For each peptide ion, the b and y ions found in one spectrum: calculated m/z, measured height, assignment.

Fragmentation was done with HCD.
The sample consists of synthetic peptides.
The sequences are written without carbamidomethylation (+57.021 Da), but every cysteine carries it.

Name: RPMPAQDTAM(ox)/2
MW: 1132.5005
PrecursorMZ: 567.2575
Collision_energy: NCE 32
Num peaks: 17
166.05 100 y1
237.09 22 y2
254.16 14 b2
338.14 3 y3
341.18 2 b6(2+)
385.20 16 b3
398.69 2 b7(2+)
449.22 6 b8(2+)
453.16 1 y4
482.25 1 b4
484.73 3 b9(2+)
553.29 10 b5
681.35 17 b6
749.31 3 y7
796.38 32 b7
897.42 20 b8
968.46 57 b9

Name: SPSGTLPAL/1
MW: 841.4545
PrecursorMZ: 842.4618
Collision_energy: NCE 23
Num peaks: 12
185.09 1 b2
300.19 19 y3
329.15 1 b4
413.28 8 y4
430.19 6 b5
514.32 1 y5
543.28 100 b6
571.34 2 y6
640.33 3 b7
658.38 3 y7
711.37 13 b8
755.43 1 y8

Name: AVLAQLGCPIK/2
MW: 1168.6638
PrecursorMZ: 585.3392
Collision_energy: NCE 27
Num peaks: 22
147.11 17 y1
171.11 67 b2
260.20 2 y2
284.20 58 b3
355.23 20 b4
357.25 26 y3
408.23 17 y7(2+)
443.74 6 y8(2+)
483.29 12 b5
500.29 30 y9(2+)
517.28 19 y4
549.82 2 y10(2+)
574.30 78 y5
596.38 10 b6
653.40 3 b7
687.39 60 y6
813.43 5 b8
815.44 59 y7
886.48 100 y8
910.48 1 b9
999.57 72 y9
1023.57 3 b10

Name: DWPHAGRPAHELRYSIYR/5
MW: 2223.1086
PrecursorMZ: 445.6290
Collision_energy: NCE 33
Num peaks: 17
175.12 17 y1
302.11 6 b2
338.18 7 y2
412.89 2 y9(3+)
451.27 2 y3
468.92 3 y11(3+)
485.78 41 y7(2+)
538.30 6 y4
539.96 16 y13(3+)
550.30 9 y8(2+)
563.64 100 y14(3+)
609.32 69 y15(3+)
618.83 3 y9(2+)
641.67 5 y16(3+)
654.35 2 y10(2+)
701.36 6 y5
702.87 17 y11(2+)